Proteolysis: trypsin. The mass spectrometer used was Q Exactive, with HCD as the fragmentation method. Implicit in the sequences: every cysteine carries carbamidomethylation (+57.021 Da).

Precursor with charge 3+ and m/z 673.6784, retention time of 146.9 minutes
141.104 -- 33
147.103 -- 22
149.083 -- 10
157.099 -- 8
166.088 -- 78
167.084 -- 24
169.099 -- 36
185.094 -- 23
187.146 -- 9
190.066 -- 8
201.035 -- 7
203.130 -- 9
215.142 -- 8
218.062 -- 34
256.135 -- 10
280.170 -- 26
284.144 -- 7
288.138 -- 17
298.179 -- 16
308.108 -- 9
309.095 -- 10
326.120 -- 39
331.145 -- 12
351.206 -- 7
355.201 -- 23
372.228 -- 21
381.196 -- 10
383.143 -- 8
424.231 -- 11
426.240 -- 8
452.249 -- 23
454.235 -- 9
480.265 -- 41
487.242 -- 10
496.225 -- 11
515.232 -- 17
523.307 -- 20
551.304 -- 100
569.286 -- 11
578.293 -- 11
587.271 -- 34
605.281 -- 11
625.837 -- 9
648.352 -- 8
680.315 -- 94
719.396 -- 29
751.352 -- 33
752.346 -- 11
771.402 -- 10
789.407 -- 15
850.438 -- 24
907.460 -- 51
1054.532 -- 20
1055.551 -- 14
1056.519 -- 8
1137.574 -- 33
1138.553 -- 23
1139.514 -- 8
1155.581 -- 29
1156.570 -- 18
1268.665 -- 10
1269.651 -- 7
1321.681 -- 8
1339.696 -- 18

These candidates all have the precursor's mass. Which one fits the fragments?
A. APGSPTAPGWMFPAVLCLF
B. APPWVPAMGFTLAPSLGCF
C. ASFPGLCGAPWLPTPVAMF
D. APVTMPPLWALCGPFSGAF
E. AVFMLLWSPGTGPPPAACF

B, i.e. APPWVPAMGFTLAPSLGCF. Match counts for b and y ions: 2 for A, 16 for B, 1 for C, 2 for D and 2 for E.

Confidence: 99%
Assignments: y1 = 166.088, y2 = 326.120, y3 = 383.143, y4 = 496.225, y6 = 680.315, y7 = 751.352, b2 = 169.099, b5 = 551.304, b6 = 648.352, b7 = 719.396, b8 = 850.438, b9 = 907.460, b10 = 1054.532, b11 = 1155.581, b12 = 1268.665, b13 = 1339.696, y2-H2O = 308.108, b11-H2O = 1137.574, b13-H2O = 1321.681, a2 = 141.104, a5 = 523.307, internal PS-CO = 157.099, internal PS-H2O = 167.084, internal PS = 185.094, internal TL-CO = 187.146, internal GC-CO = 190.066, internal TL = 215.142, internal GC = 218.062, internal PSL-H2O = 280.170, internal PW = 284.144, internal PSL = 298.179, internal LGC = 331.145, internal PSLG = 355.201, internal PPW = 381.196, internal PPWV = 480.265, internal PSLGC = 515.232, internal PAMGFT = 605.281